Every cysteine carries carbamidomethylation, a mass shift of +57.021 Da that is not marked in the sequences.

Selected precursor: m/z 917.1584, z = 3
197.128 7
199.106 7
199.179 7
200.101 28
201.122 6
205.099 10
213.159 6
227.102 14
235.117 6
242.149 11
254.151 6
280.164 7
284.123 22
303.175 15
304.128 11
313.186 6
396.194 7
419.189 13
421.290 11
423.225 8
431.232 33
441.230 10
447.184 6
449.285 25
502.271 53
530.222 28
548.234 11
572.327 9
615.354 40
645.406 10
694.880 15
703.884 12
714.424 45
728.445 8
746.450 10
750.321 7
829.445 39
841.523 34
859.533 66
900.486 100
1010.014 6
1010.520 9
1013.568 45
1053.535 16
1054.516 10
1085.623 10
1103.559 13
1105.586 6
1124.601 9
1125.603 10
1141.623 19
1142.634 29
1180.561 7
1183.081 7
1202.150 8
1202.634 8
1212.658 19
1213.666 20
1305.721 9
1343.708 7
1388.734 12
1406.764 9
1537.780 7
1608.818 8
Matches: {"VVLHPVTIPEGYTMAQIADVLAQQR": "99%"}
Chemical formula: C123H201N33O36S
Error: -3.6 ppm
Intensity explained: 83%
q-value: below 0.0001
Order not shown by the fragments: V1-H4, P5-V6, P9-E10, Q24-R25
Ions assigned:
197.128 7 <int(PV)>
199.106 7 <int(PE-CO)>
199.179 7 <unassigned>
200.101 28 <int(AQ)>
201.122 6 <int(VT)>
205.099 10 <unassigned>
213.159 6 <int(VL)>
227.102 14 <int(PE)>
235.117 6 <int(HP)>
242.149 11 <int(QI)>
254.151 6 <unassigned>
280.164 7 <unassigned>
284.123 22 <int(PEG)>
303.175 15 <y(2)>
304.128 11 <int(TMA)>
313.186 6 <int(AQI)>
396.194 7 <unassigned>
419.189 13 <unassigned>
421.290 11 <a(4)>
423.225 8 <unassigned>
431.232 33 <y(3)>
441.230 10 <int(TIPE)>
447.184 6 <int(PEGY)>
449.285 25 <b(4)>
502.271 53 <y(4)>
530.222 28 <unassigned>
548.234 11 <int(PEGYT)>
572.327 9 <unassigned>
615.354 40 <y(5)>
645.406 10 <b(6)>
694.880 15 <b(13)-H2O++>
703.884 12 <b(13)++>
714.424 45 <y(6)>
728.445 8 <b(7)-H2O>
746.450 10 <b(7)>
750.321 7 <unassigned>
829.445 39 <y(7)>
841.523 34 <b(8)-H2O>
859.533 66 <b(8)>
900.486 100 <y(8)>
1010.014 6 <b(19)-NH3++>
1010.520 9 <b(19)-NH3++ 13C>
1013.568 45 <y(9)>
1053.535 16 <unassigned>
1054.516 10 <unassigned>
1085.623 10 <b(10)>
1103.559 13 <unassigned>
1105.586 6 <unassigned>
1124.601 9 <b(21)++>
1125.603 10 <unassigned>
1141.623 19 <y(10)>
1142.634 29 <b(11)>
1180.561 7 <unassigned>
1183.081 7 <unassigned>
1202.150 8 <unassigned>
1202.634 8 <unassigned>
1212.658 19 <y(11)>
1213.666 20 <y(11) 13C>
1305.721 9 <b(12)>
1343.708 7 <y(12)>
1388.734 12 <b(13)-H2O>
1406.764 9 <b(13)>
1537.780 7 <b(14)>
1608.818 8 <b(15)>

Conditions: The specimen is from Nitrospira moscoviensis. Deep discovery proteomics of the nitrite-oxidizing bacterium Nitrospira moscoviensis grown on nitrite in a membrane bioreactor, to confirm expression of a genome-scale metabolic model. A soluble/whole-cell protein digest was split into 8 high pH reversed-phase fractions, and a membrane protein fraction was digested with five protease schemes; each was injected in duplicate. Soluble proteins: bead/sonication lysis, TCA precipitation, urea, DTT/IAM, trypsin, high pH RP fractionation (8 fractions). Membranes: French press, ultracentrifugation, DDM solubilisation, LysC/trypsin/chymotrypsin digests, Oasis HLB. Nano-LC DDA on Q Exactive Plus, duplicate injections. Conditions of this sample: run type: fraction series; strain: M-1; genome: NZ_CP011801.1; material: cells; medium: NOB mineral salts medium with nitrite; setting: membrane bioreactor, steady state; extract: soluble protein fraction, high pH reversed-phase fractionated; fraction: high pH fraction 8. Proteins were proteolysed with trypsin.